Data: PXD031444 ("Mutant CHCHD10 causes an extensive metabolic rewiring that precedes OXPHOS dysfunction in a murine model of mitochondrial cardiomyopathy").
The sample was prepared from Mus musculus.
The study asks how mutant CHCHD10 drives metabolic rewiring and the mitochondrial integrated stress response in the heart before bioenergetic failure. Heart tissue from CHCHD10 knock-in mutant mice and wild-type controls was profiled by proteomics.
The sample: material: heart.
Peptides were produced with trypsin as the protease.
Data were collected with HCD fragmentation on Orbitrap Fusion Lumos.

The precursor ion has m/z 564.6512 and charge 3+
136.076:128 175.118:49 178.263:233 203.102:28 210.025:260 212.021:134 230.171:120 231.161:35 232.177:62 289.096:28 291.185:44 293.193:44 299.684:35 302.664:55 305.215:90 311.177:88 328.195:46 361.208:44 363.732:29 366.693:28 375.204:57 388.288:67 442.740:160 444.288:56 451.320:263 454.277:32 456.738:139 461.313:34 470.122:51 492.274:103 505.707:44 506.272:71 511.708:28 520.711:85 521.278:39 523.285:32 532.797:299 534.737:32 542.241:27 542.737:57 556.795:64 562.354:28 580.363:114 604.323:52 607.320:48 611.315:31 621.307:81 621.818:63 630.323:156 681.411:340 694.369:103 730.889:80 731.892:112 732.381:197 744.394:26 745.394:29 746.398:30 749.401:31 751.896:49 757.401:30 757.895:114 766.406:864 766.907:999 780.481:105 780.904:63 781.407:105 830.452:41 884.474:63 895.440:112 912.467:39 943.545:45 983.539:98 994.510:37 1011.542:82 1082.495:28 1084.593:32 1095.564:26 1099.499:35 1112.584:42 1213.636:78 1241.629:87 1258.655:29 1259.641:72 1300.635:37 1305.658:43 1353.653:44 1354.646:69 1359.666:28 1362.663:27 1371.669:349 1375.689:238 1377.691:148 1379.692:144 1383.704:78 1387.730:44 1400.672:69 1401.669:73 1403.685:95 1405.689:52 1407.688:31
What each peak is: 451.320 (y1+) | 580.363 (y2+) | 681.411 (y3+) | 780.481 (y4+) | 943.545 (y5+) | 461.313 (b1+) | 231.161 (b1++) | 311.177 (b2++) | 749.401 (b3+) | 375.204 (b3++) | 912.467 (b4+) | 456.738 (b4++) | 1011.542 (b5+) | 506.272 (b5++) | 1112.584 (b6+) | 556.795 (b6++) | 1241.629 (b7+) | 562.354 (y2-H2O+) | 607.320 (y7-H2O++) | 604.323 (b2-NH3+) | 302.664 (b2-NH3++) | 732.381 (b3-NH3+) | 366.693 (b3-NH3++) | 895.440 (b4-NH3+) | 994.510 (b5-NH3+) | 1095.564 (b6-NH3+) | 884.474 (a4+) | 983.539 (a5+) | 1084.593 (a6+) | 1213.636 (a7+) | 136.076 (imm(Y)) | 305.215 (tag ion)
Putative peptide: [TMTpro]-RC[Carbamidomethyl]QYVTEK[TMTpro], very strong, 99%
PTMs: a TMTpro tag on the N-terminus, carbamidomethylation on C2 and a TMTpro tag on K8 | Elemental formula: C61[13C]14H124N16[15N]4O21S | Precursor error: -0.2 ppm | Backbone bonds with an ion: 7 of 7 | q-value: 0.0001 | Order taken from the database: none